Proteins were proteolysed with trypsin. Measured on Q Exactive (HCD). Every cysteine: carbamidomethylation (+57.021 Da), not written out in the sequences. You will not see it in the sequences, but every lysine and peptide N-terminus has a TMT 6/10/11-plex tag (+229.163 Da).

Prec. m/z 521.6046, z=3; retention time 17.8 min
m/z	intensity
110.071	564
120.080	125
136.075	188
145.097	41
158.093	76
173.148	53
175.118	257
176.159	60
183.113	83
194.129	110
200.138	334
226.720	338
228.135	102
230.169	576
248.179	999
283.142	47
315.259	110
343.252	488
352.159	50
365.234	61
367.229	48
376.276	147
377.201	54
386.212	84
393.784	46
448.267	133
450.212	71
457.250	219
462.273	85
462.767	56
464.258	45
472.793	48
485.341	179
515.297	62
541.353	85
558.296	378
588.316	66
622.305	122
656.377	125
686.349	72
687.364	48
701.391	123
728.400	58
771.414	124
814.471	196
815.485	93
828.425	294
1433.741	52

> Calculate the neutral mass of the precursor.
That works out to 1561.792 Da: (m/z − 1.00728) × 3.

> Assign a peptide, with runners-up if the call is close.
LPTDDGLTAQM[Oxidation]R
Conf.: 99%

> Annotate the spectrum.
158.093 y1-NH3+; 175.118 y1+; 230.169 tag ion; 315.259 a1+; 343.252 b1+; 386.212 y3-CH4SO+; 450.212 y3+; 457.250 y4-CH4SO+; 541.353 b3+; 558.296 y5-CH4SO+; 656.377 b4+; 728.400 y7-CH4SO+; 771.414 b5+; 828.425 b6+

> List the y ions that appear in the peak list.
y1 and y3.

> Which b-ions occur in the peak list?
b1, b3, b4, b5 and b6.